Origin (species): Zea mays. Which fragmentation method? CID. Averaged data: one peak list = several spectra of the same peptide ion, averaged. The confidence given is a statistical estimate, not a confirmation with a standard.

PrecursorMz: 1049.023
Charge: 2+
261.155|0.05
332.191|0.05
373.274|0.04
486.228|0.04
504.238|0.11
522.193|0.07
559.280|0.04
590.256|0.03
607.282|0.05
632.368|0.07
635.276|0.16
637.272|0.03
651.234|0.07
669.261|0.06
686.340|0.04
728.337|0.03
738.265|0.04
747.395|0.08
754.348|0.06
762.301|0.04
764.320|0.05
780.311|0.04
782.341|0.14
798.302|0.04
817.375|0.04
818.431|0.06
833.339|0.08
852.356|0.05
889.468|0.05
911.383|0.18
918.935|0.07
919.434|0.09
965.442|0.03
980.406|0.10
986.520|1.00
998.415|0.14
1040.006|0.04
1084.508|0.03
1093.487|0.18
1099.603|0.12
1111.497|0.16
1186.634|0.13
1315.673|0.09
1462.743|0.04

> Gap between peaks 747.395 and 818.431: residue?
The gap comes to 71.036. The residue that fits is alanine (A), residue mass 71.037.

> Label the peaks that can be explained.
986.520 -> y9, 911.383 -> b8, 1093.487 -> b10-H2O, 635.276 -> b6, 1111.497 -> b10, 782.341 -> b7, 998.415 -> b9, 1186.634 -> y11, 1099.603 -> y10, 504.238 -> b5, 980.406 -> b9-H2O, 919.434 -> y17^2+i, 1315.673 -> y12, 747.395 -> y6, 632.368 -> y5, 918.935 -> y17^2, 754.348 -> a7, 818.431 -> y7, 607.282 -> a6, 889.468 -> y8, 261.155 -> b2, 332.191 -> b3, 1462.743 -> y13, 1040.006 -> precursor-H2O^2, 373.274 -> y3, 486.228 -> b5-H2O

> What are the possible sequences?
FIAGDMFESIPAADC[+57.0215]VLLK
P(correct): 99%
Also possible: none close

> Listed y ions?
y3, y5, y6, y7, y8, y9, y10, y11, y12, y13 and y17.

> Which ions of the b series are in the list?
b2, b3, b5, b6, b7, b8, b9 and b10.

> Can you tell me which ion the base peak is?
The peak at m/z 986.520 is y9: the last 9 residues (PAADCVLLK), charge 1+.